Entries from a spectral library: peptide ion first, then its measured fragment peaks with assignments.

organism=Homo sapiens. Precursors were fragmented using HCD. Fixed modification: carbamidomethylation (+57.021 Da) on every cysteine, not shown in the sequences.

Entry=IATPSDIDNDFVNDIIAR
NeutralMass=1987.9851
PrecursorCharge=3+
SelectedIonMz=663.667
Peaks
(120.081,58) <immonium F>
(129.102,8)
(157.133,10) <a2>
(175.119,18) <y1>
(185.128,20) <b2>
(219.149,4)
(230.076,10) <int. DN>
(246.156,8) <y2>
(286.176,10) <b3>
(288.203,8)
(300.118,5) <int. PSD>
(343.161,4) <int. IDN>
(345.103,4) <int. DND>
(359.239,21) <y3>
(375.235,12)
(446.863,4)
(472.325,27) <y4>
(488.317,8)
(528.227,10) <int. PSDID>
(537.314,4)
(548.802,5)
(559.353,16)
(566.810,9)
(585.292,3) <b6>
(587.354,21) <y5>
(630.392,22)
(646.832,18)
(680.359,5) <b7-H2O>
(684.365,8) <y6-NH3>
(701.392,100) <y6>
(743.469,8)
(757.300,17)
(800.461,49) <y7>
(858.344,10)
(882.406,3)
(947.527,14) <y8>
(1024.467,4) <b10-H2O>
(1042.472,16) <b10>
(1062.567,5) <y9>
(1171.516,8) <b11-H2O>
Confidence in the match: near certain